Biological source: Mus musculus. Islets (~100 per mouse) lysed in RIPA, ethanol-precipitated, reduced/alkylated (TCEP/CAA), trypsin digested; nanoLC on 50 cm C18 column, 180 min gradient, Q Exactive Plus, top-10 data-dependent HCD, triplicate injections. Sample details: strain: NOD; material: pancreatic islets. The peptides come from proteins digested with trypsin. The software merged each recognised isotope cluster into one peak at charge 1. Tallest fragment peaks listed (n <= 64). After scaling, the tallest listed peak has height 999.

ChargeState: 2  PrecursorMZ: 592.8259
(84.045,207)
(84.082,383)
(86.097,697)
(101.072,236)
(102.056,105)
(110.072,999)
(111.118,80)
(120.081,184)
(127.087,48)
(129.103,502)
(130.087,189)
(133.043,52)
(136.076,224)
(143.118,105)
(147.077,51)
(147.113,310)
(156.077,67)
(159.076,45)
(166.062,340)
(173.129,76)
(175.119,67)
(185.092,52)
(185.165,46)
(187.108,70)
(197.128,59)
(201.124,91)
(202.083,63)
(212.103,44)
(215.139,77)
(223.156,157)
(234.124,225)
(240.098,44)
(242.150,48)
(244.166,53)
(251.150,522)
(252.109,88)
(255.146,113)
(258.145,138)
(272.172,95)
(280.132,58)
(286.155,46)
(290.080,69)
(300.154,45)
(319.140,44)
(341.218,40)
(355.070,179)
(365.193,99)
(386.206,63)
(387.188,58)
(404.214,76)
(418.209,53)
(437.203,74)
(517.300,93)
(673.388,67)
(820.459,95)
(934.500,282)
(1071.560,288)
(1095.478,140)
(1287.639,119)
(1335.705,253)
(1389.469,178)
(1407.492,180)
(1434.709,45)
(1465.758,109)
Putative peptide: IHNFGVIQEK, probability 99%
Mods: none | Chemical formula: C54H85N15O15 | Mass error: +1.9 ppm | Bond coverage: 7 of 9 | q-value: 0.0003 | Order not fixed by the main ion series: G5-V6, Q8-E9
Marked peaks: 84.045 = imm(E-H2O); 84.082 = imm(K-NH3); 86.097 = imm(L/I); 101.072 = imm(Q); 102.056 = imm(E); 110.072 = imm(H); 120.081 = imm(F); 129.103 = y1-H2O; 130.087 = y1-NH3; 147.113 = y1; 223.156 = a2; 242.150 = internal IQ; 251.150 = b2; 252.109 = internal HN; 258.145 = y2-H2O; 319.140 = internal NFG; 341.218 = internal VIQ; 365.193 = b3; 386.206 = y3-H2O; 387.188 = y3-NH3; 404.214 = y3; 418.209 = internal NFGV; 517.300 = y4; 673.388 = y6; 820.459 = y7; 934.500 = y8; 1071.560 = y9